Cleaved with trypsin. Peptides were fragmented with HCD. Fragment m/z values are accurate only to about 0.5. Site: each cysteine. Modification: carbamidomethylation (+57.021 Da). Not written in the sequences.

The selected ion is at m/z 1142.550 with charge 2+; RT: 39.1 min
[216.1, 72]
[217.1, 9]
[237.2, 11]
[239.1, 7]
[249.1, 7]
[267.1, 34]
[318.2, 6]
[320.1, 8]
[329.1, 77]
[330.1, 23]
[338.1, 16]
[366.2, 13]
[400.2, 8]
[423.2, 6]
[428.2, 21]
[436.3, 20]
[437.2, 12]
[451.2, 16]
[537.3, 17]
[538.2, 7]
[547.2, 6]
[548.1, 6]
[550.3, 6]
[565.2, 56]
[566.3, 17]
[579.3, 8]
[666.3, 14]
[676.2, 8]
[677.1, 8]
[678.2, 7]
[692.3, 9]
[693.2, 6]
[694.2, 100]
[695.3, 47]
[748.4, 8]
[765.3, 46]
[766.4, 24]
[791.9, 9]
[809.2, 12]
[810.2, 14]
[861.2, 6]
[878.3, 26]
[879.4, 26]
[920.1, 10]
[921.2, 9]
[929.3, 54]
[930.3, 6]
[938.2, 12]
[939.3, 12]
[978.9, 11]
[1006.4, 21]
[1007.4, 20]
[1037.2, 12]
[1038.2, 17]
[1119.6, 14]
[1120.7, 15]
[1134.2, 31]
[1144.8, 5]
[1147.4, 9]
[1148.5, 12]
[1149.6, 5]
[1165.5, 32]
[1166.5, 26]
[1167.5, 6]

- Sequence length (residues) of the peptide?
  Peptide length = 19 residues.

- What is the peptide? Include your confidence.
  TNLVHEAIQIQVEDEETCR
Match probability: 99%

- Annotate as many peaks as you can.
  694.2 y5 or b6, 329.1 b3, 216.1 b2, 565.2 y4 or b5, 929.3 y15^2, 765.3 b7, 1165.5 y9, 878.3 b8, 1166.5 y9+i, 766.4 b7+i, 428.2 b4, 1006.4 b9, 436.3 y3, 537.3 a5, 666.3 a6, 1119.6 b10, 1037.2 y8, 809.2 y6, 938.2 y7, 1148.5 y9-NH3, 1147.4 y9-H2O, 400.2 a4, 748.4 b7-NH3, 318.2 y2-NH3, 1149.6 y9-NH3+i

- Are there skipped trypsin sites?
  Missed sites: 0.

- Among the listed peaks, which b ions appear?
  b2, b3, b4, b7, b8, b9 and b10.